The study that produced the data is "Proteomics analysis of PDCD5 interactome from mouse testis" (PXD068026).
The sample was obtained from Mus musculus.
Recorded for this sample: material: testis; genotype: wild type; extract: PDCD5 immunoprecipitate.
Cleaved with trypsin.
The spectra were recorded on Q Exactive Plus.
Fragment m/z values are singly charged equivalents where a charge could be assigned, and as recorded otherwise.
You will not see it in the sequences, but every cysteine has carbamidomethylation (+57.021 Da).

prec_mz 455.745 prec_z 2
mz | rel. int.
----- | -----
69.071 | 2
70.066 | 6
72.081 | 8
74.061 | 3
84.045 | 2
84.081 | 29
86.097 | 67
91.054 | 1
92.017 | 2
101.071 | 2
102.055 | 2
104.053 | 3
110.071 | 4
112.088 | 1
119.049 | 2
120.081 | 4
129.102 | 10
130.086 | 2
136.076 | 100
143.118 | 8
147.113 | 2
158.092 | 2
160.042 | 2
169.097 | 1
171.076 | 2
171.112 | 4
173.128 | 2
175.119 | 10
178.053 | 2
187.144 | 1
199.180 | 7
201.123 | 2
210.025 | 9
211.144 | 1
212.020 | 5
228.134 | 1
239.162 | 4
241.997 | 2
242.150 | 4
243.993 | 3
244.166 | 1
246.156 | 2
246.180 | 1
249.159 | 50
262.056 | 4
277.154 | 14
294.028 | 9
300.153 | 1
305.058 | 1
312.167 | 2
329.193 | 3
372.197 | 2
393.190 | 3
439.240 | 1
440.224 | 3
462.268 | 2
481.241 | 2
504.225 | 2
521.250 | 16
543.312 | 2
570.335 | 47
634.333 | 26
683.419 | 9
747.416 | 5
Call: YLIQM(+15.99)AR, 99%
Elemental formula: C40H67N11O11S
Intensity explained: 69%
Bonds covered: 6 of 6
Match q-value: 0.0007
Protein: Programmed cell death protein 5 (Pdcd5, P56812)
Peptide ends: one end was not made by the enzyme
Order not shown by the fragments: none
Assigned peaks:
m/z 84.05: Imm-Q-17
m/z 86.10: Imm-L/I
m/z 101.07: Imm-Q
m/z 104.05: Imm-M
m/z 112.09: Imm-R-17
m/z 136.08: Imm-Y
m/z 158.09: y1-17
m/z 175.12: y1
m/z 242.15: internal IQ
m/z 246.16: y2
m/z 249.16: a2
m/z 277.15: b2
m/z 329.19: y3-64
m/z 393.19: y3
m/z 504.23: y4-17
m/z 521.25: y4
m/z 570.34: y5-64
m/z 634.33: y5
m/z 683.42: y6-64
m/z 747.42: y6